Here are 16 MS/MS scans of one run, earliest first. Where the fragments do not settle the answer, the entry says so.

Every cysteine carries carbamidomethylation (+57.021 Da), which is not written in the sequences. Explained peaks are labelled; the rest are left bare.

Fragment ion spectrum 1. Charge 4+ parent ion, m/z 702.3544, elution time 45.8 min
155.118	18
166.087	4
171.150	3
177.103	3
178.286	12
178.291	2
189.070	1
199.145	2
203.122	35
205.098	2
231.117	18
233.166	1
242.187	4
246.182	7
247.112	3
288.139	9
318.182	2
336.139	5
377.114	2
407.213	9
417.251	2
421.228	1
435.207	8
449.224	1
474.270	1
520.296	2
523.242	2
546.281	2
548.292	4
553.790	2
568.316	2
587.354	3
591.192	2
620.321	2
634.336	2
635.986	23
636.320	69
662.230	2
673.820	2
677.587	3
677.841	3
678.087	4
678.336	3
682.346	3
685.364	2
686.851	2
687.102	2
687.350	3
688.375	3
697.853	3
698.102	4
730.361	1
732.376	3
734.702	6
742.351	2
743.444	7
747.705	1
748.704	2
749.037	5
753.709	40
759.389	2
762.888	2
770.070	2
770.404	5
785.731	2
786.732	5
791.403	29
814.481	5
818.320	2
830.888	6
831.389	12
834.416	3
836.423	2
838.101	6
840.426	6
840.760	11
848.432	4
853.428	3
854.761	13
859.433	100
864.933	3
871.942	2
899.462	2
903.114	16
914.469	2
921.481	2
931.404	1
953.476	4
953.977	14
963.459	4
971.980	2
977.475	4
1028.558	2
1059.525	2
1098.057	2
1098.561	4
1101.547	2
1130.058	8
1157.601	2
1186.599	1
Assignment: no reliable match
Precursor neutral mass: 2805.388 Da

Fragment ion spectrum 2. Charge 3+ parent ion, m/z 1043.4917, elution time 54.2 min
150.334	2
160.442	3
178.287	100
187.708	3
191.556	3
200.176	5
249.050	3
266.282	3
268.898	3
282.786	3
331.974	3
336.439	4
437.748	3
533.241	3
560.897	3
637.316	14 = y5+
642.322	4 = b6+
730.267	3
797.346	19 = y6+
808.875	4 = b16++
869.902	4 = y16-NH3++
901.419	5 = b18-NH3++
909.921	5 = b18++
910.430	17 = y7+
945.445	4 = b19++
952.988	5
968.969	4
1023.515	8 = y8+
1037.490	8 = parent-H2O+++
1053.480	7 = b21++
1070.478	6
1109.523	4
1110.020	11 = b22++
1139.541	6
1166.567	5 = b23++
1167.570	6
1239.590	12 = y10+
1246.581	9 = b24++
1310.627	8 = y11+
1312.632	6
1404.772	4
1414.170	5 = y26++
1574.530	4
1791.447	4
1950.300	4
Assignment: SVDPSRPVQ(+0.98)YEGGGADTTATDIICPMYAR, medium, 75% or another sequence or form, very low, 25%
Precursor neutral mass: 3127.453 Da

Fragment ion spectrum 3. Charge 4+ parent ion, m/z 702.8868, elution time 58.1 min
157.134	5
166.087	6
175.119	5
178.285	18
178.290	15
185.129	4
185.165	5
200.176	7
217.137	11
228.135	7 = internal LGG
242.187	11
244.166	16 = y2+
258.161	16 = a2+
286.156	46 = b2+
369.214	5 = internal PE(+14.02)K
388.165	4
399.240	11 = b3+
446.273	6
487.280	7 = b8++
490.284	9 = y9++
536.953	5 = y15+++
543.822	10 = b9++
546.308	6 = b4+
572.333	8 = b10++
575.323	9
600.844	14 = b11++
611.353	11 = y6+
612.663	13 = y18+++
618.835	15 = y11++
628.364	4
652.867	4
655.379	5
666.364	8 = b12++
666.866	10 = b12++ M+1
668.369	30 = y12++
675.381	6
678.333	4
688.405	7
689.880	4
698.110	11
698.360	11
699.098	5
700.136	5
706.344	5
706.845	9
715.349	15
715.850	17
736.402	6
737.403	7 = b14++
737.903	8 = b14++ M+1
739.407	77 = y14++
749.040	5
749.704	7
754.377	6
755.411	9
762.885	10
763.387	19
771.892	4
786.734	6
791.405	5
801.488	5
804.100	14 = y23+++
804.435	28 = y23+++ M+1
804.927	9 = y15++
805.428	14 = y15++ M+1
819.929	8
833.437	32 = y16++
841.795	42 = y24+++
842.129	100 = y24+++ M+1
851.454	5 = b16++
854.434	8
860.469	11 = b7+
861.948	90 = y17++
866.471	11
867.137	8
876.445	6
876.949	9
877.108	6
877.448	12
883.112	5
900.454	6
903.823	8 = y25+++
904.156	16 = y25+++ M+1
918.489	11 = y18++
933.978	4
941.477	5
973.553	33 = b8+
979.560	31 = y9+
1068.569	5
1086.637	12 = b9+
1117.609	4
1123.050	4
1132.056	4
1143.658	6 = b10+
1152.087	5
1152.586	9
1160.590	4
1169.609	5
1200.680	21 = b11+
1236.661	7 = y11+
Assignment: VWIFKGEILGGMAAVEQPE(+14.02)KPAAQPK, medium, 75% or VWIFKGEILGGMAAVEQPEK(+14.02)PAAQPK, very low, 10% or another sequence or form, very low, 15%
Positional isomers that this scan does not fully resolve.
Precursor neutral mass: 2807.518 Da

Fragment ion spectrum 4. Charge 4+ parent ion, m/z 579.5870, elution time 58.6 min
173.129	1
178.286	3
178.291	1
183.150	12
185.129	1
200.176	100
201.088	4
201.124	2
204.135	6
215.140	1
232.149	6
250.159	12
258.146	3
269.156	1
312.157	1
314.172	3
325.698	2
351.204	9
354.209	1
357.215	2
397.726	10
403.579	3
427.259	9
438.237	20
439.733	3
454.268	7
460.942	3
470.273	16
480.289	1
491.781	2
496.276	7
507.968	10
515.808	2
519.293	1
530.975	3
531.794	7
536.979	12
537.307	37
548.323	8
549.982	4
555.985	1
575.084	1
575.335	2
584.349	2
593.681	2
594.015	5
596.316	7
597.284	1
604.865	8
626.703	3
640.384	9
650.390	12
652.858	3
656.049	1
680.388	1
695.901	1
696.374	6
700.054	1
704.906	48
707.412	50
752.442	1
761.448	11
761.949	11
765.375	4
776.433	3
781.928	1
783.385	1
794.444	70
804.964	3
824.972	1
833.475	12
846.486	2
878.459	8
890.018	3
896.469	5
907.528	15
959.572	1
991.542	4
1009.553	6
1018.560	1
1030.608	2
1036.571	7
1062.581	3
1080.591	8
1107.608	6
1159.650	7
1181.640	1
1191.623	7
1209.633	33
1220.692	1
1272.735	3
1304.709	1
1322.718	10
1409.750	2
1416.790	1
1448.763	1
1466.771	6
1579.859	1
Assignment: none found
Precursor neutral mass: 2314.319 Da

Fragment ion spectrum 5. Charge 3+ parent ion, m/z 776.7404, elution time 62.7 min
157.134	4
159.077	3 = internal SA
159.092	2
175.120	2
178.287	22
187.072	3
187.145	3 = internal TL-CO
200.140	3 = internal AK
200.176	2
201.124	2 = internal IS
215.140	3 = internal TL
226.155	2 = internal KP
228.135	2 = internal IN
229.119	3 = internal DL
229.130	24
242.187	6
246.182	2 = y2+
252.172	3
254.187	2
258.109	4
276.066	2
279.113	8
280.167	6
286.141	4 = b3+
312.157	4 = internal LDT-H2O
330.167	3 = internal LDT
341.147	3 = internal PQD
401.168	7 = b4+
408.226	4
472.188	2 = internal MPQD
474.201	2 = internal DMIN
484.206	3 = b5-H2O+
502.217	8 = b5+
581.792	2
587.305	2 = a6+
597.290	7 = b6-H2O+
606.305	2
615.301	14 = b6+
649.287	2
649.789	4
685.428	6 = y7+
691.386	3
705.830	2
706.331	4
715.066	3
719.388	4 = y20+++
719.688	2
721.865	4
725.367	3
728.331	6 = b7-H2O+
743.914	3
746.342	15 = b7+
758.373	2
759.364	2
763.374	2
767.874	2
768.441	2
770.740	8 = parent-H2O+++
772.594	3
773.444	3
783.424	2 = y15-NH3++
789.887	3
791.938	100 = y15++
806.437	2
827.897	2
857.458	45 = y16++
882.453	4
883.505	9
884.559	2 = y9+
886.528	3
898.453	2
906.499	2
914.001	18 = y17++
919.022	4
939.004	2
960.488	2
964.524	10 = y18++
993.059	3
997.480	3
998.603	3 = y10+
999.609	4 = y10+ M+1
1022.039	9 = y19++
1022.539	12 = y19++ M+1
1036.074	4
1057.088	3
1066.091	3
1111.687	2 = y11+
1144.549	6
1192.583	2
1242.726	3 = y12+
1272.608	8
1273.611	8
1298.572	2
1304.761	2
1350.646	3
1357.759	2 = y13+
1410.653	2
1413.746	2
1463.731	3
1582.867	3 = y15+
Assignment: GDLDTLMPQDMINAKPISAAVK, high, 99%
Precursor neutral mass: 2327.199 Da

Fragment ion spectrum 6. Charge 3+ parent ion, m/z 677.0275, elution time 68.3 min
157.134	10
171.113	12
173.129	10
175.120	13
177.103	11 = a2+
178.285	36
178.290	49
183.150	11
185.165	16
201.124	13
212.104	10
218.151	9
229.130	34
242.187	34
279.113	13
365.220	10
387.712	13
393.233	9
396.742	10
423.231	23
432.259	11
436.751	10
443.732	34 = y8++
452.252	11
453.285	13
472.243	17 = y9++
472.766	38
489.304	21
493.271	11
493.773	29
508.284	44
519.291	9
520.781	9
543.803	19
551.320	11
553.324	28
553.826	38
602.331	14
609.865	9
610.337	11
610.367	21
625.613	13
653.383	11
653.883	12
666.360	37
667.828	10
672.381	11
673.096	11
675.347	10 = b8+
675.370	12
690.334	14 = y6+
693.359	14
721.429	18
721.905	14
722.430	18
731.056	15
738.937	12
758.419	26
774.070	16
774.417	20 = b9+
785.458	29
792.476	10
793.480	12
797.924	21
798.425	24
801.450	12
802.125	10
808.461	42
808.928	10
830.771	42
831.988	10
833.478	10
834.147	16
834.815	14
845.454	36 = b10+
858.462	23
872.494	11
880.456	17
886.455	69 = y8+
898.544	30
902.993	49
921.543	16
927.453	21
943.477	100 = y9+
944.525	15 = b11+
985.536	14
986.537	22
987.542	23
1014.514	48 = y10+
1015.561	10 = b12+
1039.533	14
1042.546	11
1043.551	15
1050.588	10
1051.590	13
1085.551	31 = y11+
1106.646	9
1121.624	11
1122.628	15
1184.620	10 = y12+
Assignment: FGVSAAAAVAVAAGPVEAAE(+14.02)EK, very low, 15% or FGVSAAAAVAVAAGPVE(+14.02)AAEEK, very low, 15% or FGVSAAAAVAVAAGPVEAAEE(+14.02)K, very low, 15% or another sequence or form, low, 55%
Positional isomers that this scan does not fully resolve.
Precursor neutral mass: 2028.061 Da

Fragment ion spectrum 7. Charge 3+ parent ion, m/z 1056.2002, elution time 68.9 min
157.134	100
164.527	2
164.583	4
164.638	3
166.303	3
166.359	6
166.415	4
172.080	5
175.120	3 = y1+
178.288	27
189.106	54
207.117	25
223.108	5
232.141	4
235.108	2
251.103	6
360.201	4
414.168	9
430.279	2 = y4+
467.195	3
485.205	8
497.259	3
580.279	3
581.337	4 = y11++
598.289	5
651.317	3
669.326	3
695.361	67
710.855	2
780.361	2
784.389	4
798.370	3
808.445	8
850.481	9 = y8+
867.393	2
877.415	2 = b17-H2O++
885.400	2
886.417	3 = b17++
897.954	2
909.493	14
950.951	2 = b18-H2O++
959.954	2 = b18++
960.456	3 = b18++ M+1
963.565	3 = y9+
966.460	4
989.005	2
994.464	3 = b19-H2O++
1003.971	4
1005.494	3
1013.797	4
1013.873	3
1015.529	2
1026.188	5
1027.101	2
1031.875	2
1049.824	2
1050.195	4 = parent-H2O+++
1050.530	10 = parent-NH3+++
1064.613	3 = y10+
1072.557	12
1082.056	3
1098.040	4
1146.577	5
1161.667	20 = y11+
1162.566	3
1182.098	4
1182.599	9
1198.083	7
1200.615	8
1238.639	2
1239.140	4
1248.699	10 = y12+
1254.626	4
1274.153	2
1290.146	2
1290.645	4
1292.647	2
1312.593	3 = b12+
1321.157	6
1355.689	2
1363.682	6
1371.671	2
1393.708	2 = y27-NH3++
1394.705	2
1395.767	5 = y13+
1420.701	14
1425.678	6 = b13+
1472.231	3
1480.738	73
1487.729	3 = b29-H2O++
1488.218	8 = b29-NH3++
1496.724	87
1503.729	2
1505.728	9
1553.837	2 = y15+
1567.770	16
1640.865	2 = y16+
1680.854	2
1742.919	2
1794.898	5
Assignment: FTDAQGNQHE(+14.02)GIITSGTFSPTLGYSIALAR, very low, 30% or FTD(+14.02)AQGNQHEGIITSGTFSPTLGYSIALAR, very low, 5% or another sequence or form, medium, 65%
Positional isomers that this scan does not fully resolve.
Precursor neutral mass: 3165.579 Da

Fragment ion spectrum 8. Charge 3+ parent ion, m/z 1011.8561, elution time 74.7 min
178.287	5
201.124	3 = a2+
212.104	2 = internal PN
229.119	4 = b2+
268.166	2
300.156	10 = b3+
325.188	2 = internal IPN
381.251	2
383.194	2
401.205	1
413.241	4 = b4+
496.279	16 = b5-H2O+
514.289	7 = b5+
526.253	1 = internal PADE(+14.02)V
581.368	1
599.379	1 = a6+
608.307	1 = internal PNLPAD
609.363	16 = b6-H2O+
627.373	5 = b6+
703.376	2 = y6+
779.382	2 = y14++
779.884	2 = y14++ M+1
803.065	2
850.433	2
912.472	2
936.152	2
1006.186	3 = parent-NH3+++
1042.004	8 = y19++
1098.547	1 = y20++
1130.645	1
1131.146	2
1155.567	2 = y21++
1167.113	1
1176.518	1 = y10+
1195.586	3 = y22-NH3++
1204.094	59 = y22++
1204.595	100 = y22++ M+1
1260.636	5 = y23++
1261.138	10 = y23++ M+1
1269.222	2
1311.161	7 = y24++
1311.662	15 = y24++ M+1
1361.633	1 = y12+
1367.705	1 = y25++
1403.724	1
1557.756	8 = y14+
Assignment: DIALTIPNLPADE(+14.02)VPVGKDENDNVEVSR, very low, 25% or DIALTIPNLPAD(+14.02)EVPVGKDENDNVEVSR, very low, 10% or another sequence or form, medium, 65%
Positional isomers that this scan does not fully resolve.
Precursor neutral mass: 3032.546 Da

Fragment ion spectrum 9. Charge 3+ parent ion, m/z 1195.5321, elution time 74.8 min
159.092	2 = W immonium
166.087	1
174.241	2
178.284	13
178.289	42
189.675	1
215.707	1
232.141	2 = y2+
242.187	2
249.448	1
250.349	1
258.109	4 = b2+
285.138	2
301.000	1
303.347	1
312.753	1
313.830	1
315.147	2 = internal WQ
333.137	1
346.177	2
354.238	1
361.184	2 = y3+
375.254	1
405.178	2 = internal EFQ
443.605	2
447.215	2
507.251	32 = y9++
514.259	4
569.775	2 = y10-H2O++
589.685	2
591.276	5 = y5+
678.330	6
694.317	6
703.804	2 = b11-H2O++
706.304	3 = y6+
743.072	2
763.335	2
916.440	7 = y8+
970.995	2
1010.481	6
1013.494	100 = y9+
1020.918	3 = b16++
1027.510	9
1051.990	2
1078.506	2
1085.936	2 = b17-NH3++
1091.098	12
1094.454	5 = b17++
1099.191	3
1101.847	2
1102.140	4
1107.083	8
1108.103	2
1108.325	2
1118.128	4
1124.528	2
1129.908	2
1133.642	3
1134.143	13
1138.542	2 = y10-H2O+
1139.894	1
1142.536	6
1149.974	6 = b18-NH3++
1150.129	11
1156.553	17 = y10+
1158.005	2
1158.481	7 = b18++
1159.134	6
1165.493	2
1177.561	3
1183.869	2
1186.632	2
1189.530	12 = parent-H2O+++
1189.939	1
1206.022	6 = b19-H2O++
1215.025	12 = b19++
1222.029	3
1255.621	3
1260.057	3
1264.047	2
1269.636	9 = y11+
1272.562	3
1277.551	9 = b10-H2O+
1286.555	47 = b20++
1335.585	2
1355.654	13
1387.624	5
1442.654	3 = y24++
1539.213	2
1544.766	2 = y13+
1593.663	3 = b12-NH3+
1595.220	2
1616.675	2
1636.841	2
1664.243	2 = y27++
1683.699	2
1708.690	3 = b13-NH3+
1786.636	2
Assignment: QEWQEENTLHEWDEGEFQLE(+14.02)PPLDTEEGR, low, 40% or another sequence or form, low, 60%
Precursor neutral mass: 3583.574 Da

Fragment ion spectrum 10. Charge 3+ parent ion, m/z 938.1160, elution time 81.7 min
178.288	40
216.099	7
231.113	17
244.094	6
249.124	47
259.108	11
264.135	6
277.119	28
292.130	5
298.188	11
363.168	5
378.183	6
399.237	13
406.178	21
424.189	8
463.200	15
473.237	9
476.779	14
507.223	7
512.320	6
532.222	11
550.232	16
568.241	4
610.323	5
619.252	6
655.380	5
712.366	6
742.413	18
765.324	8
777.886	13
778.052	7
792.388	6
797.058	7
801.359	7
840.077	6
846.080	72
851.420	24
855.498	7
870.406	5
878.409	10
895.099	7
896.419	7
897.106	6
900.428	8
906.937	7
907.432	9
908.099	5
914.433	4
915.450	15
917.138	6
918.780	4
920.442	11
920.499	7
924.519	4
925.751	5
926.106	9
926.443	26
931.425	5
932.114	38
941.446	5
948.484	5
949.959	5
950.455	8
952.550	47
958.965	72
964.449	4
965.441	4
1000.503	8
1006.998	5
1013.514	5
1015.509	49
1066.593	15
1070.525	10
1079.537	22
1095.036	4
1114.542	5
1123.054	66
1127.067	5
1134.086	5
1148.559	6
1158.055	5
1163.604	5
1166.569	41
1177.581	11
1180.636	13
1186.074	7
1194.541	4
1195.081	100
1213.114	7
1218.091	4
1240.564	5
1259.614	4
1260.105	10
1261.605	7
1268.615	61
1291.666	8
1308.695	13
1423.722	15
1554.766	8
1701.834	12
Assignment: no reliable match
Precursor neutral mass: 2811.326 Da

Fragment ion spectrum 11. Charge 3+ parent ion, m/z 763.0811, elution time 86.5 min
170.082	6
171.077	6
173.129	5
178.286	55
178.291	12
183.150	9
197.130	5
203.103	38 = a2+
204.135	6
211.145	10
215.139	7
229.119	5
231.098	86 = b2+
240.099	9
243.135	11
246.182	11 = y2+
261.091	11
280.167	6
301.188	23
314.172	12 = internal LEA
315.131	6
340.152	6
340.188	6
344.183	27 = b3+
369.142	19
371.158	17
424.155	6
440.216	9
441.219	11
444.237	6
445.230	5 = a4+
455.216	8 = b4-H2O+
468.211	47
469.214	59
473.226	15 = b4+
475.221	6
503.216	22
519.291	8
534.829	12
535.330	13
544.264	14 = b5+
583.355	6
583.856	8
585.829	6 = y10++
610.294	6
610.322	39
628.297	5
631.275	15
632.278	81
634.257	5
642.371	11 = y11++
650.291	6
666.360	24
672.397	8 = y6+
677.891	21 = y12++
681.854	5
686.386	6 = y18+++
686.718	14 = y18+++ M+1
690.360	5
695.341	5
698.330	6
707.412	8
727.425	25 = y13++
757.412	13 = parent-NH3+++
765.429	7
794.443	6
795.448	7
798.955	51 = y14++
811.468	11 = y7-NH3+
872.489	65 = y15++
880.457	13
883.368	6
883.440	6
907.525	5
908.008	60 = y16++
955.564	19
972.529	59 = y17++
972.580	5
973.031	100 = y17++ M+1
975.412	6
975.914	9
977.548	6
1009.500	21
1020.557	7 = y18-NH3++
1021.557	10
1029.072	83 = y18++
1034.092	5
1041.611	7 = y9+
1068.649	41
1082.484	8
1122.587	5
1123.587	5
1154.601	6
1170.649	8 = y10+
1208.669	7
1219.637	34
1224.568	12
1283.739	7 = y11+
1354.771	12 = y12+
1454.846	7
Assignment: SE(+14.02)LEAFE(+14.02)VALENVRPTVEVK, fairly high, 90%
Precursor neutral mass: 2286.221 Da

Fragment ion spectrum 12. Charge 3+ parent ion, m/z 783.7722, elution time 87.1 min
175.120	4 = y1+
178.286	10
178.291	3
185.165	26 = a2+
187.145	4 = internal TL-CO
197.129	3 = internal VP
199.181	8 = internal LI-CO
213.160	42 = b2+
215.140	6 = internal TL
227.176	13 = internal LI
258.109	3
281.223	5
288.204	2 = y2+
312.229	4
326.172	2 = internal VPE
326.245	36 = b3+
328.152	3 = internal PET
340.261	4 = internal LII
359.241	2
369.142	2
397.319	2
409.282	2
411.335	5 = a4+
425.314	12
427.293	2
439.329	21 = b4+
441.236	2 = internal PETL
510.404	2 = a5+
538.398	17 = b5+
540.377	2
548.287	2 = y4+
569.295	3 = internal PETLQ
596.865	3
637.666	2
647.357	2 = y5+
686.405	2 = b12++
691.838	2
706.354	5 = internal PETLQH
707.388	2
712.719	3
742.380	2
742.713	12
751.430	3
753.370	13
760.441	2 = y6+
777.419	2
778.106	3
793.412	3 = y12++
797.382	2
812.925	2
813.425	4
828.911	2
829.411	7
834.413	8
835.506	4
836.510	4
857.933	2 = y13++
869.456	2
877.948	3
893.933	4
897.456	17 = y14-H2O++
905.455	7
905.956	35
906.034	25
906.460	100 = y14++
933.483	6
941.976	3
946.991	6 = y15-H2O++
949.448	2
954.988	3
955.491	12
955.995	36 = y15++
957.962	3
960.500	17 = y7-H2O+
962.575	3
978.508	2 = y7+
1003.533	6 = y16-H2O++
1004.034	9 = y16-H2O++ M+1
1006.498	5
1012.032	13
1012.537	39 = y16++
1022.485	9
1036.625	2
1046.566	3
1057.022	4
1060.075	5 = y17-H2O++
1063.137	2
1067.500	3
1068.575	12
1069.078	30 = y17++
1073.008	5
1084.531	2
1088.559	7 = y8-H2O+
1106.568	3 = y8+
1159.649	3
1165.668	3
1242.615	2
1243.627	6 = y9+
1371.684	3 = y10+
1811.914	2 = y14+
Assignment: VLIIVPETLQHQW(+31.99)LVEMLR, fairly high, 90%
Precursor neutral mass: 2348.295 Da

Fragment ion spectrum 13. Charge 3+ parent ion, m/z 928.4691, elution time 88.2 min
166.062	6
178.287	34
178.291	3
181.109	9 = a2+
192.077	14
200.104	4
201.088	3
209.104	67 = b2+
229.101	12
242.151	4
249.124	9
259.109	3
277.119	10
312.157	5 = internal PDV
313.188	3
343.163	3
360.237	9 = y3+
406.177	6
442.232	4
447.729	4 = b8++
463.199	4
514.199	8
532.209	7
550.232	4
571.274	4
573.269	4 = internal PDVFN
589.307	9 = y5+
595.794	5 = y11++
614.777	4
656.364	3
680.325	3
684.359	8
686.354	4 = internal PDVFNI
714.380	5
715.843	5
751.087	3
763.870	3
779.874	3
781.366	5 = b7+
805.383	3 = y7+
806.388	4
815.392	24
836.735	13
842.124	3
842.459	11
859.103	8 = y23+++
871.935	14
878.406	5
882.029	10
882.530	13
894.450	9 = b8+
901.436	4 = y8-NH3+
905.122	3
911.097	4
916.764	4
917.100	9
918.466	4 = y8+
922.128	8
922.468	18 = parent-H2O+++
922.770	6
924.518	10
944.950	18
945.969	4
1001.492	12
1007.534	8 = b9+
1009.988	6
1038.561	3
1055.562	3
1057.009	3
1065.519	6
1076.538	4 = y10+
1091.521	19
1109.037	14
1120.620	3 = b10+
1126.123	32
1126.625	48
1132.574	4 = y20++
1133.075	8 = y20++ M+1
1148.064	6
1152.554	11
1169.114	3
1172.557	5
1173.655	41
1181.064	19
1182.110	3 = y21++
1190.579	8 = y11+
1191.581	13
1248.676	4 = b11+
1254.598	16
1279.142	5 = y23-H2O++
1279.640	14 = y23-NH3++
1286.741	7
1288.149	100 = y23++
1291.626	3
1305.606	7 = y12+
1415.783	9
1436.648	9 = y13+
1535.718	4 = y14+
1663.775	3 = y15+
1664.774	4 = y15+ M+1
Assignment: AHPDVFNILLQVMDNGTLTDNN(+0.98)GRK, fairly high, 90% or AHPDVFNILLQVMDNGTLTDN(+0.98)NGRK, very low, 5%
Positional isomers that this scan does not fully resolve.
Precursor neutral mass: 2782.385 Da

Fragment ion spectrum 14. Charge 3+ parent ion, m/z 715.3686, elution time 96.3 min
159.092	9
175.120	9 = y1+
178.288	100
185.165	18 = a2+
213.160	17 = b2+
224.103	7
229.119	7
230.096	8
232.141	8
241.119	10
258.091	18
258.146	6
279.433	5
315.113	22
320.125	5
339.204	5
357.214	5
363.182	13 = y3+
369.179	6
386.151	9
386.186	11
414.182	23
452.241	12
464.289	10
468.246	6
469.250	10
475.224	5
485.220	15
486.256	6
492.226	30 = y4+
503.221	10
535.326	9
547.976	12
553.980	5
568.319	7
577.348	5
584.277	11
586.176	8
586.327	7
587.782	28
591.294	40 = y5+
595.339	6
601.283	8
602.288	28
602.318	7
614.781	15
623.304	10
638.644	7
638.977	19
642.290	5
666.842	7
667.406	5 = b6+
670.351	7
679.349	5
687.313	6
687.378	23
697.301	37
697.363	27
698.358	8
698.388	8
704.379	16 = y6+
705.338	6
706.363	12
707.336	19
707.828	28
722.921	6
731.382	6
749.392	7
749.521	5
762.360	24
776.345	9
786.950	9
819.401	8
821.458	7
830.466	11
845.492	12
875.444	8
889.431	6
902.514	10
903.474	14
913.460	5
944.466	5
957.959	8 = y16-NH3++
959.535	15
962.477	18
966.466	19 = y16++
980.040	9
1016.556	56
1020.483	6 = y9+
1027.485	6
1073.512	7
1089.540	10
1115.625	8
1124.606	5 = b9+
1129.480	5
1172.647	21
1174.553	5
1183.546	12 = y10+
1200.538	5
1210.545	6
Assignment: IVPE(+14.02)LTFFYDNSLVEGMR, fairly high, 85% or another sequence or form, very low, 15%
Precursor neutral mass: 2143.084 Da

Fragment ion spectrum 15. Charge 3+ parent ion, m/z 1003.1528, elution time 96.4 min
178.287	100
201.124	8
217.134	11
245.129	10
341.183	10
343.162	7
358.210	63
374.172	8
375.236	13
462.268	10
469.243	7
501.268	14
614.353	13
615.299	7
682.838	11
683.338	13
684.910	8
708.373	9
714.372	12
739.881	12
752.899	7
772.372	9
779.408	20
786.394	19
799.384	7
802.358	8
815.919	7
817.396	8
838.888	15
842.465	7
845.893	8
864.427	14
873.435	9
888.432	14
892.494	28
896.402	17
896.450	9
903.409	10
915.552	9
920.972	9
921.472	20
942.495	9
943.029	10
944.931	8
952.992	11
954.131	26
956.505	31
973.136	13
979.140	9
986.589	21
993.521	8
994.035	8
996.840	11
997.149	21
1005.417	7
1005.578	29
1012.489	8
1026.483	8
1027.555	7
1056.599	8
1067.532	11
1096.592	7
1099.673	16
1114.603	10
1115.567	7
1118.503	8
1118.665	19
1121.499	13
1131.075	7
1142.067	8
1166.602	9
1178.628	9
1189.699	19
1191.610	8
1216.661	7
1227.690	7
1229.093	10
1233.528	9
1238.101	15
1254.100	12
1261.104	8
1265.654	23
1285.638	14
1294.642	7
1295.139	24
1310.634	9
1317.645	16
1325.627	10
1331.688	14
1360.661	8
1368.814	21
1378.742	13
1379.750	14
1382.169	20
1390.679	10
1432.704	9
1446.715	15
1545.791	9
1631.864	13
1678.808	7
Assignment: no peptide assigned
Precursor neutral mass: 3006.437 Da

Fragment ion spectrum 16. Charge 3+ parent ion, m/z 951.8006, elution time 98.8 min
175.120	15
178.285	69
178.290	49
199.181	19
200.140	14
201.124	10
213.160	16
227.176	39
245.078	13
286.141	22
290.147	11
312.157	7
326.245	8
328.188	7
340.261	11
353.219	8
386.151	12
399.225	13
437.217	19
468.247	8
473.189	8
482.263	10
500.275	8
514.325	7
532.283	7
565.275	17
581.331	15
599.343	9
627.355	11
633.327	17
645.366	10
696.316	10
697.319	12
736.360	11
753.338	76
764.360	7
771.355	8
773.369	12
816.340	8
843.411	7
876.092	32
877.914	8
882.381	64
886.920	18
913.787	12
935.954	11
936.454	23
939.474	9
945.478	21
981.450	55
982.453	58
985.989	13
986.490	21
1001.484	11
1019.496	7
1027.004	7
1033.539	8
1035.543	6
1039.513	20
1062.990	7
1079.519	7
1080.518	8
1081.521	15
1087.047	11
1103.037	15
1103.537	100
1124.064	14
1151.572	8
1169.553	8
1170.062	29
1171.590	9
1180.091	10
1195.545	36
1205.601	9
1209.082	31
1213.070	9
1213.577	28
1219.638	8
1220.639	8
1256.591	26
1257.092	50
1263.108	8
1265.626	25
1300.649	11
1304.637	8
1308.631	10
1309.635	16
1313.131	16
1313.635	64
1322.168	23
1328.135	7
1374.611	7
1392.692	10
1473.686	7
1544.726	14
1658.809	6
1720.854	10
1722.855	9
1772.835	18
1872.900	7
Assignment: no reliable match
Precursor neutral mass: 2852.380 Da

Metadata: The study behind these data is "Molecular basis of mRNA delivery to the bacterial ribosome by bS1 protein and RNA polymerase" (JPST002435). The biological material was derived from Escherichia coli. Sample details: fraction: peptide SEC fraction 7. Proteolysis was carried out with trypsin. Spectra were recorded on Orbitrap Fusion Lumos using HCD fragmentation.